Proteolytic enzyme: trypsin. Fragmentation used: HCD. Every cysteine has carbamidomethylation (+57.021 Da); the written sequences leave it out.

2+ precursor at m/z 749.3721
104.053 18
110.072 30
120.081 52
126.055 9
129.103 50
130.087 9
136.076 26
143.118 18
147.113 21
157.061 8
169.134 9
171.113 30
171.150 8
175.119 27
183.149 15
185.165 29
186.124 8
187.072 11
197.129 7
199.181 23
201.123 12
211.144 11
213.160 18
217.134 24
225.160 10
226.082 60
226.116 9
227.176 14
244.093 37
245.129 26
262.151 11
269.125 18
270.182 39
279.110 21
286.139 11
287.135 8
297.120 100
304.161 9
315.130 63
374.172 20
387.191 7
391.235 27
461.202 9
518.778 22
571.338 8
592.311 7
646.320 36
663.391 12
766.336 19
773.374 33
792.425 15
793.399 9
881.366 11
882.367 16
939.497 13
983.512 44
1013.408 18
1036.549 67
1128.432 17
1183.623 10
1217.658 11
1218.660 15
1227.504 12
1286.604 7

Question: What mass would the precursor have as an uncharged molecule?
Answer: 1496.730 Da. Working: subtract the proton mass 1.00728 from the m/z, then multiply by 2.

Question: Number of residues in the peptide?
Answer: 13 residues in total.

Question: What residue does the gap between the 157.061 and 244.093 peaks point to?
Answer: Subtraction gives 87.032, which matches the residue mass of serine (S) (87.032).

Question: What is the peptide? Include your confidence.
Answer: [+27.9949]-QSAFPFESGKPFK - very likely

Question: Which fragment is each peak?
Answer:
| m/z | ion |
|---|---|
| 147.113 | y1 +K |
| 391.235 | y3 +PF |
| 792.425 | y7 |
| 939.497 | y8 +F |
| 1036.549 | y9 +P |
| 518.778 | y9^2 |
| 1183.623 | y10 +F |
| 592.311 | y10^2 |
| 157.061 | b1 +[+27.9949]-Q |
| 244.093 | b2 +S |
| 315.130 | b3 +A |
| 129.103 | y1-18 |
| 130.087 | y1-17 |
| 226.082 | b2-18 |
| 297.120 | b3-18 |
| 287.135 | a3 |
| 374.172 | int PFE |
| 461.202 | int PFES |
| 646.320 | int PFESGK |
| 120.081 | imm F |

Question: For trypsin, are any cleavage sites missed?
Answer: Zero.

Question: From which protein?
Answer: Galectin-3 (Lgals3, P16110), residues 201 to 213.

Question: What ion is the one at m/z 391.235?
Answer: Peak at m/z 391.235, assigned y3: the last 3 residues (PFK), charge 1+.

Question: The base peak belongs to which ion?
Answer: The ion b3-18 gives the peak at m/z 297.120; it corresponds to the first 3 residues (QSA), charge 1+ after loss of water.